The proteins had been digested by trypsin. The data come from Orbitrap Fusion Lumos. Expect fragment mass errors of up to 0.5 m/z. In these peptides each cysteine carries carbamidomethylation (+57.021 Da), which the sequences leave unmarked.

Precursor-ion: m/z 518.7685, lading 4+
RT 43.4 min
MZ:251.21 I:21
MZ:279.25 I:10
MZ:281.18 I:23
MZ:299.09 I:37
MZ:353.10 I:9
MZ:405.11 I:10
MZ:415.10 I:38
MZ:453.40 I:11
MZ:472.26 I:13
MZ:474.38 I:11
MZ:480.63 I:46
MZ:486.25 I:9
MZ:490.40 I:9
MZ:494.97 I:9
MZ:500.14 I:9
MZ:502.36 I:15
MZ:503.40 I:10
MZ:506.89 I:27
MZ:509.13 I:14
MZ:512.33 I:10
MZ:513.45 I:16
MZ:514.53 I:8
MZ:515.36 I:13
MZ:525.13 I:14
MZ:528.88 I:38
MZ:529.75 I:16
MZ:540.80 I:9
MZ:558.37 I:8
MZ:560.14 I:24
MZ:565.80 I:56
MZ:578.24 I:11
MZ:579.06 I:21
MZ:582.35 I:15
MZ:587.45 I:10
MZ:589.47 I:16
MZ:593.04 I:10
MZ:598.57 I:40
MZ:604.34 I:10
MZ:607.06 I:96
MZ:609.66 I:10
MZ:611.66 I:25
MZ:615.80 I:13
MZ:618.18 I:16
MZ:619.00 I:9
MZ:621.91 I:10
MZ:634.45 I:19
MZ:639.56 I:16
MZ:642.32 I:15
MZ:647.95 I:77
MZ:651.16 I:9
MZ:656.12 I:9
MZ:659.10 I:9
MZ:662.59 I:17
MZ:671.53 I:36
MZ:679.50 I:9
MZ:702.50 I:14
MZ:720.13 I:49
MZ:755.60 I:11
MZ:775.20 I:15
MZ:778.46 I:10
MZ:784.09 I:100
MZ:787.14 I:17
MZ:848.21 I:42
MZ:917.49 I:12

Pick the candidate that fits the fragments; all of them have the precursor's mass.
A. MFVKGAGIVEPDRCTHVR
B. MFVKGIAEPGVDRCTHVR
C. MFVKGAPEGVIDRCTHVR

C.

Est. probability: 0.99
Annotated peaks: y14^2 (784.09), y10^2 (607.06), y17^3 (647.95), b11^2 or y15^3 (565.80), y12^2 (720.13), y12^3 (480.63), y15^2 (848.21), y8^2 (528.88), y11^2 (671.53), a2 (251.21), b6 (634.45), b9 (917.49), y9^2 (578.24), y13^2 (755.60), y4 (512.33), b2 (279.25)